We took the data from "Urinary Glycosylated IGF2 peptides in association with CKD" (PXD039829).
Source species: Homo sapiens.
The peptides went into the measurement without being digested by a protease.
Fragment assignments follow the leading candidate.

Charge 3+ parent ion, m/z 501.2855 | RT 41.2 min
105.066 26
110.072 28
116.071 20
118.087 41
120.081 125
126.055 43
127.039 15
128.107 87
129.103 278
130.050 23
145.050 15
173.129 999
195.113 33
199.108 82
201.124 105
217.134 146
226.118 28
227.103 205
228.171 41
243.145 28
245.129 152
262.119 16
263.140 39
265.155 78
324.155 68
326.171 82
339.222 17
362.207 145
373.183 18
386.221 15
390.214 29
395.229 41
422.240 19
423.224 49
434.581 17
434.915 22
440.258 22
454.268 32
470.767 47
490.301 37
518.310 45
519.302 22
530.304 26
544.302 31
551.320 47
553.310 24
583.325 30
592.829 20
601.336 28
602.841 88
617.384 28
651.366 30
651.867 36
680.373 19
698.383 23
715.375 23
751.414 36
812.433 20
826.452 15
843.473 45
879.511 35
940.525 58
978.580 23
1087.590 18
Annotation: {"118.087": "y1", "265.155": "y2", "362.207": "y3", "490.301": "y4", "751.414": "y6", "879.511": "y7", "440.258": "y7++", "978.580": "y8", "602.841": "y10++", "651.366": "y11++", "434.581": "y11+++", "201.124": "b2", "395.229": "b4", "173.129": "a2", "195.113": "int. PP", "199.108": "int. PE-CO", "217.134": "int. PF-CO", "227.103": "int. PE", "228.171": "int. VK", "243.145": "int. NK", "245.129": "int. PF", "262.119": "int. FN", "324.155": "int. PPE", "326.171": "int. PEV", "390.214": "int. KFN", "423.224": "int. PPEV", "454.268": "int. PEVK", "518.310": "int. KFNK", "551.320": "int. PPEVK", "601.336": "int. PEVKF", "698.383": "int. PPEVKF", "715.375": "int. PEVKFN", "120.081": "Imm-F", "434.915": "y11+++ isotope", "651.867": "y11++ isotope"}
Shortlist:
1) SIPPEVKFNKPFV (confidence 99%)
Elemental formula: C73H112N16O18; Calculated mass: 1500.8341 Da; Explained intensity: 74%; Protein's organism: Homo sapiens; Precursor neutral mass: 1500.835 Da; Order not shown by the fragments: S1-I2, F8-N9